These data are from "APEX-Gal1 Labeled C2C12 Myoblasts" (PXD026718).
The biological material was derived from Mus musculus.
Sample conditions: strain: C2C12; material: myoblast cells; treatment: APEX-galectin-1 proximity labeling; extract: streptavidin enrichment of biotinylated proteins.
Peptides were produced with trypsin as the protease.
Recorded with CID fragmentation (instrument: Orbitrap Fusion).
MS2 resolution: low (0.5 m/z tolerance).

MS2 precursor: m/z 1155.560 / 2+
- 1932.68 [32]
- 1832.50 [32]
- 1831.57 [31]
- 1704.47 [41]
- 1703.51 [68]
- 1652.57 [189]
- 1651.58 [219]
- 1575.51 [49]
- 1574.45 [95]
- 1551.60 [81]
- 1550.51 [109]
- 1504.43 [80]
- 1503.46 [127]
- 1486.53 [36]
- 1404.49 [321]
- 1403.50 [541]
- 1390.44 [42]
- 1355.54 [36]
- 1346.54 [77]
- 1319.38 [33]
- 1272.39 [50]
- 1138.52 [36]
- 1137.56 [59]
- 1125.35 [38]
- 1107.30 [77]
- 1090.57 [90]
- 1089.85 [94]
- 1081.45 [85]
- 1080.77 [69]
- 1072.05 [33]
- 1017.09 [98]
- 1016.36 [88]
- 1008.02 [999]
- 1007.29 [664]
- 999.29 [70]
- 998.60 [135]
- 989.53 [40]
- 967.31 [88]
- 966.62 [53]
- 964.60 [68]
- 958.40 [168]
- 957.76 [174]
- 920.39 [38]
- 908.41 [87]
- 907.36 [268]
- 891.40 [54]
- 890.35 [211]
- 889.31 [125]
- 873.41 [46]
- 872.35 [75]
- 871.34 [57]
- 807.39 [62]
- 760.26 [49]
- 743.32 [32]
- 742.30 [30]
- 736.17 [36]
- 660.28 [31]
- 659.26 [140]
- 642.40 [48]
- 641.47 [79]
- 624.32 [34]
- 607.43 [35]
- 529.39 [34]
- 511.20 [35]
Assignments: 659.26 is b6+; 660.28 is b6+ isotope; 736.17 is y6+; 742.30 is b7-H2O+; 760.26 is b7+; 807.39 is y7+; 889.31 is b8-H2O+; 890.35 is b8-NH3+; 891.40 is b8-NH3+ isotope; 907.36 is b8+; 908.41 is b8+ isotope; 920.39 is y8+; 1319.38 is b12+; 1346.54 is y12+; 1390.44 is b13+; 1403.50 is y13+; 1404.49 is y13+ isotope; 1486.53 is b14-NH3+; 1503.46 is b14+; 1504.43 is b14+ isotope; 1550.51 is y14+; 1551.60 is y14+ isotope; 1574.45 is b15+; 1575.51 is b15+ isotope; 1651.58 is y15+; 1652.57 is y15+ isotope; 1703.51 is b16+; 1704.47 is b16+ isotope; 1831.57 is b17+; 1832.50 is b17+ isotope; 1932.68 is b18+
Shortlist:
- ETNNSLTFGPEEALAEQTVFL, probability 0.99
Mods: none
Calculated monoisotopic mass: 2309.1063 Da
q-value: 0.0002